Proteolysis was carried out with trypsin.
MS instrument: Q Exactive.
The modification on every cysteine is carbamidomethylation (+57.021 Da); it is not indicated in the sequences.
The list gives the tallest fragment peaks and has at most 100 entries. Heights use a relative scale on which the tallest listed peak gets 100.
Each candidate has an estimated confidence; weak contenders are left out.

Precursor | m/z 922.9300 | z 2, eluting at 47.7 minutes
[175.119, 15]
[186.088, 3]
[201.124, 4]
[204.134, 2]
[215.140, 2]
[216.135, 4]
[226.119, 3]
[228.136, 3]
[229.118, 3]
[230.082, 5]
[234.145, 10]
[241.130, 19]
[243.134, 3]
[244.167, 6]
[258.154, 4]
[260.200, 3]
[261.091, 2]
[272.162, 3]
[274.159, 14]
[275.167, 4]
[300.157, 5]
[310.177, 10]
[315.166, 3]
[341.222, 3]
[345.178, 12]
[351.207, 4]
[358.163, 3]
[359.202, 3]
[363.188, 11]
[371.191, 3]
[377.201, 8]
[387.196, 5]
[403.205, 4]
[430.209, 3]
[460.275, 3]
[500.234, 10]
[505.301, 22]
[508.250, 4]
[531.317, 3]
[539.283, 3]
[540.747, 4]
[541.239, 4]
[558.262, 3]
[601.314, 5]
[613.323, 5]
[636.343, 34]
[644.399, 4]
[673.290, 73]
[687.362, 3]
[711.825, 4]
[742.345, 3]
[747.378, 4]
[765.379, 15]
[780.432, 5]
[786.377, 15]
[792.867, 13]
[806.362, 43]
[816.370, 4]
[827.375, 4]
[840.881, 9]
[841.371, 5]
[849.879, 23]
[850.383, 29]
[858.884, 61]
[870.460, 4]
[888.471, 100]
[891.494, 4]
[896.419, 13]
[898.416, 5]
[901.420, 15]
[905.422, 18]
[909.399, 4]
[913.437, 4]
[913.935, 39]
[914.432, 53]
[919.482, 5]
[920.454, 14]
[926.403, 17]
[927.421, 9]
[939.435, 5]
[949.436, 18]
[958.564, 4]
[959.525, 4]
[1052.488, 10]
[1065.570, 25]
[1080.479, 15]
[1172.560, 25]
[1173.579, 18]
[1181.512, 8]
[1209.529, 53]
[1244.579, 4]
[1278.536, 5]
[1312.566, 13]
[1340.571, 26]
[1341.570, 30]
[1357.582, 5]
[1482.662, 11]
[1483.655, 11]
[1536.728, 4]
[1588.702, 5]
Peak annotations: y2 +SK 234.145; y3 +E 363.188; y4 +K(me) 505.301; y5 +M 636.343; y6 +E 765.379; y7 +M 896.419; y9 +LY 1172.560; b2 +TR 258.154; b3 +E 387.196; b5 +GN 558.262; b6 +D 673.290; b7 +L 786.377; b8 +Y 949.436; b9 +M 1080.479; b9²⁺ 540.747; b10 +E 1209.529; b11 +M 1340.571; b12 +K(me) 1482.662; b13²⁺ +E 806.362; b14²⁺ +S 849.879; y2-H2O 216.135; y3-H2O 345.178; y6-H2O 747.378; b2-NH3 241.130; b5-NH3 541.239; b14-H2O²⁺ 840.881; b14-NH3²⁺ 841.371; a3 359.202; a9 1052.488; a11 1312.566; p-H2O²⁺ 913.935; p-NH3²⁺ 914.432; DL-CO internal 201.124; DL internal 229.118; K(me)E-CO internal 244.167; ME internal 261.091; K(me)E internal 272.162; MK(me) internal 274.159; b14²⁺ M+1 850.383; b11 M+1 1341.570; b12 M+1 1483.655
Peptide call: TREGNDLYMEMK(me)ESK
Confidence in the match: 90%
Modifications: methylation on K12 | Precursor error: +0.5 ppm | Intensity explained: 58% | Cleavages seen: 12 of 14 | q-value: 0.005 | Order not fixed by the main ion series: T1-R2, G4-N5